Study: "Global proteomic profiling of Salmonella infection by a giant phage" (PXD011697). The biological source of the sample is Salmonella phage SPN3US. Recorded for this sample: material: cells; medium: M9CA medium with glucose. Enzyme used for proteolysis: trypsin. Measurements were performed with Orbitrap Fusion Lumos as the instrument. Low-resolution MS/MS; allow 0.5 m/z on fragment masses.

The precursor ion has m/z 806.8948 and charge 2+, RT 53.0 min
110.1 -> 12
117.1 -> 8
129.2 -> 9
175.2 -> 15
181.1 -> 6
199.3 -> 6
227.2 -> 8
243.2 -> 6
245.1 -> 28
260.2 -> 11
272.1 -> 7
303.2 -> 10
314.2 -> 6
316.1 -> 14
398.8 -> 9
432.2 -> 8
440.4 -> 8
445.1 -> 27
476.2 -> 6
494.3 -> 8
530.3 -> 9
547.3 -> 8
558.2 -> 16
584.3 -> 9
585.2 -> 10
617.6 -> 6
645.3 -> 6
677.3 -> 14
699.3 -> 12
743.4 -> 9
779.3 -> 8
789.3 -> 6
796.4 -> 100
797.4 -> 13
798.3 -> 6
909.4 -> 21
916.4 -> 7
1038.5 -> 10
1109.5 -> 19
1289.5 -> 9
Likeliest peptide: VC[+57.0215]PM[+15.9949]AELPPGIEQR [very high, 99%]
Theoretical neutral mass: 1611.7749 Da
Mass error: +0.1 ppm
Intensity explained: 57%
Cleavages seen: 9 of 13
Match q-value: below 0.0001
Labelled peaks: [(175.2, "y1+"), (260.2, "b2+"), (303.2, "y2+"), (398.8, "y7++"), (432.2, "y3+"), (476.2, "a4+"), (547.3, "a5+"), (584.3, "y5-H2O+"), (585.2, "y5-NH3+"), (677.3, "y12++"), (699.3, "y6+"), (779.3, "y7-NH3+"), (789.3, "a7+"), (796.4, "y7+"), (797.4, "y7+ M+1"), (909.4, "y8+"), (1038.5, "y9+"), (1109.5, "y10+")]